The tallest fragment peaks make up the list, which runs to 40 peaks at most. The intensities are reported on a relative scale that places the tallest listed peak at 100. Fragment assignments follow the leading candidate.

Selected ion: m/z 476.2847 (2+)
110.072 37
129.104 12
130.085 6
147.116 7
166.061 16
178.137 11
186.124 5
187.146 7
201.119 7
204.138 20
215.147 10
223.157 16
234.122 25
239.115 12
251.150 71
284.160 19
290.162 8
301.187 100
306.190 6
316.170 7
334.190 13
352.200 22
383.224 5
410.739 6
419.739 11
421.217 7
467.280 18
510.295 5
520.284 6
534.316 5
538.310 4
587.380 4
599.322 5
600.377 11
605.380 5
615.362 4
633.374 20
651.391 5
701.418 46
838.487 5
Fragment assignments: y(1) (147.116), y(2) (204.138), y(3) (301.187), y(6) (600.377), y(7) (701.418), y(8) (838.487), y(8)++ (419.739), b(2) (251.150), b(3) (352.200), b(6) (651.391), y(1)-H2O (129.104), y(1)-NH3 (130.085), y(2)-H2O (186.124), y(3)-NH3 (284.160), y(4)-NH3 (383.224), y(8)-H2O++ (410.739), b(3)-H2O (334.190), b(5)-H2O (534.316), b(6)-H2O (633.374), a(2) (223.157), p-H2O++ (467.280), int(HT) (239.115), imm(H) (110.072)
Proposed sequence: LHTISVPGK - secure
Modified residues: none
Monoisotopic mass: 950.5549 Da
Intensity explained: 78%
Neutral mass: 950.555 Da
Specificity: one end was not made by the enzyme
Order not fixed by the main ion series: I4-V6

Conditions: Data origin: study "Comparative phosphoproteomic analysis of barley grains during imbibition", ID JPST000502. Recorded for this sample: organism: Hordeum vulgare; strain: Golden Promise; material: embryo; extract: phosphopeptide enrichment (HAMMOC, titania). Enzyme: trypsin. Instrument: TripleTOF 5600.